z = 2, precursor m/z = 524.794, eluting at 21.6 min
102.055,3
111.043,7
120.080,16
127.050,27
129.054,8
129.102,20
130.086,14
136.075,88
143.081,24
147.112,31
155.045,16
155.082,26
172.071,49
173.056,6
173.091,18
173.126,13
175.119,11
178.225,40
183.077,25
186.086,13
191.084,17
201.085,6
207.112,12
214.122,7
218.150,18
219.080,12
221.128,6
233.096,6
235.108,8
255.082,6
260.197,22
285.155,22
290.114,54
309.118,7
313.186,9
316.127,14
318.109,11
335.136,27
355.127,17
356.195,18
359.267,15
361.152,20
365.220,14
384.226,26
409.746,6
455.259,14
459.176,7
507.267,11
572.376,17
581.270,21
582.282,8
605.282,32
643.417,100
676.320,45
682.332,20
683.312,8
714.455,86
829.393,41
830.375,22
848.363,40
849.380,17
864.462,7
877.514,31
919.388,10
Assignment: GNYAANVVIK 99%
Modifications: none
Explained intensity: 44%
Bonds covered: 7 of 9
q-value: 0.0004
Precursor neutral mass: 1047.573 Da
What each peak is:
  129.102 y(1)-H2O
  130.086 y(1)-NH3
  136.075 imm Y
  147.112 y(1)
  155.045 b(2)-NH3
  172.071 b(2)
  260.197 y(2)
  285.155 int ANV
  313.186 int NVV
  318.109 b(3)-NH3
  335.136 b(3)
  356.195 int AANV
  359.267 y(3)
  384.226 int ANVV
  572.376 y(5)
  643.417 y(6)
  714.455 y(7)
  877.514 y(8)

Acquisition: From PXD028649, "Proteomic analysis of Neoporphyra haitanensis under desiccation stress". The sample analysed here came from Pyropia haitanensis. Conditions of this sample: material: thalli; treatment: desiccation to 5% relative water content. The digest was prepared with trypsin. MS2 spectra: HCD, acquired on Orbitrap Fusion Lumos.